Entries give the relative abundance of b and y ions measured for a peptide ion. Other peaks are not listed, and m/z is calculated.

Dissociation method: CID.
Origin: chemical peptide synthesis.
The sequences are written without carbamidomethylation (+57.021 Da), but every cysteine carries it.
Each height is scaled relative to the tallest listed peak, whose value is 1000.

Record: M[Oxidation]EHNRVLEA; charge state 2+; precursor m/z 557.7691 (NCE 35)
219.098, 42 y2+; 277.085, 24 b2+
294.179, 1 y5++; 332.182, 47 y3+
342.648, 29 b5++; 351.201, 5 y6++
392.182, 183 b6++; 414.144, 57 b3+
419.730, 301 y7++; 431.250, 29 y4+
448.724, 640 b7++; 484.251, 7 y8++
513.245, 1000 b8++; 528.187, 32 b4+
587.351, 38 y5+; 684.288, 65 b5+
701.394, 117 y6+; 783.357, 146 b6+
838.453, 102 y7+; 896.441, 186 b7+
967.496, 6 y8+; 1025.483, 3 b8+

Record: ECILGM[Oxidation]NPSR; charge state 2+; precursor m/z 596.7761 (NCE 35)
175.119, 56 y1+; 262.151, 60 y2+
290.081, 79 b2+; 339.155, 44 y6++
359.204, 204 y3+; 403.165, 139 b3+
452.239, 86 y8++; 473.247, 347 y4+
516.249, 126 b4+; 532.255, 231 y9++
573.270, 155 b5+; 620.282, 106 y5+
677.304, 1000 y6+; 720.305, 47 b6+
790.388, 385 y7+; 834.348, 50 b7+
903.472, 147 y8+; 931.401, 98 b8+
1018.433, 50 b9+; 1063.502, 48 y9+

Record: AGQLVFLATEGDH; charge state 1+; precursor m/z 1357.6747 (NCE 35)
457.168, 45 y4+; 469.277, 34 b5+
558.215, 376 y5+; 616.345, 157 b6+
629.253, 553 y6+; 729.429, 372 b7+
742.337, 406 y7+; 800.466, 458 b8+
889.405, 1000 y8+; 901.514, 201 b9+
988.473, 268 y9+; 1030.557, 196 b10+
1087.578, 111 b11+; 1101.557, 209 y10+
1202.605, 240 b12+; 1229.616, 61 y11+
1286.638, 59 y12+

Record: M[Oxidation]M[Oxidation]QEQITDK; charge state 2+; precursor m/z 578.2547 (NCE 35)
238.639, 4 y4++; 262.140, 254 y2+
295.078, 249 b2+; 363.187, 1000 y3+
367.190, 6 y6++; 423.137, 129 b3+
431.219, 18 y7++; 476.271, 463 y4+
504.737, 89 y8++; 552.179, 280 b4+
604.330, 319 y5+; 680.238, 191 b5+
733.373, 644 y6+; 793.322, 411 b6+
861.431, 779 y7+; 894.370, 145 b7+
1008.467, 98 y8+; 1009.396, 181 b8+

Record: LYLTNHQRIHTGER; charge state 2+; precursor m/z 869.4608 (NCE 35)
277.155, 129 b2+; 304.162, 33 y2+
361.183, 143 y3+; 390.239, 44 b3+
435.727, 5 b7++; 462.231, 215 y4+
491.286, 53 b4+; 498.770, 36 y8++
513.778, 50 b8++; 567.300, 345 y9++
570.320, 65 b9++; 599.290, 533 y5+
605.329, 53 b5+; 638.849, 271 b10++
674.845, 214 y11++; 689.373, 94 b11++
712.374, 637 y6+; 717.884, 97 b12++
731.387, 166 y12++; 742.388, 310 b6+
782.405, 500 b13++; 812.919, 198 y13++
996.533, 85 y8+; 1026.548, 523 b8+
1133.592, 24 y9+; 1139.632, 366 b9+
1247.635, 12 y10+; 1276.691, 289 b10+
1348.683, 6 y11+; 1377.739, 17 b11+
1434.760, 49 b12+; 1563.803, 1000 b13+

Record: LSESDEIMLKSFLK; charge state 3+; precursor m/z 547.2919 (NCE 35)
201.123, 81 b2+; 204.136, 1 y3++
260.197, 2 y2+; 311.700, 2 y5++
330.166, 8 b3+; 368.242, 3 y6++
407.265, 4 y3+; 417.198, 9 b4+
433.762, 17 y7++; 490.304, 53 y8++
494.297, 22 y4+; 532.225, 18 b5+
554.825, 22 y9++; 573.789, 1 b10++
612.339, 34 y10++; 617.305, 1 b11++
622.392, 12 y5+; 655.855, 152 y11++
661.268, 8 b6+; 690.839, 3 b12++
720.376, 708 y12++; 735.476, 12 y6+
747.381, 11 b13++; 763.892, 1000 y13++
774.352, 5 b7+; 866.517, 12 y7+
905.392, 4 b8+; 979.601, 4 y8+
1018.476, 1 b9+; 1108.643, 3 y9+
1146.571, 1 b10+; 1223.670, 1 y10+
1233.603, 1 b11+; 1310.702, 1 y11+
1380.672, 1 b12+

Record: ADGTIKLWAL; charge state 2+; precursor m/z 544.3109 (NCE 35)
187.071, 80 b2+; 203.139, 382 y2+
244.093, 30 b3+; 345.140, 140 b4+
372.244, 32 y6++; 389.218, 164 y3+
443.245, 74 b8++; 451.279, 91 y8++
458.225, 232 b5+; 478.764, 1000 b9++
502.302, 114 y4+; 508.792, 22 y9++
586.320, 74 b6+; 630.397, 573 y5+
699.404, 262 b7+; 743.481, 503 y6+
844.529, 89 y7+; 885.483, 811 b8+
901.551, 259 y8+; 956.520, 992 b9+
1016.578, 8 y9+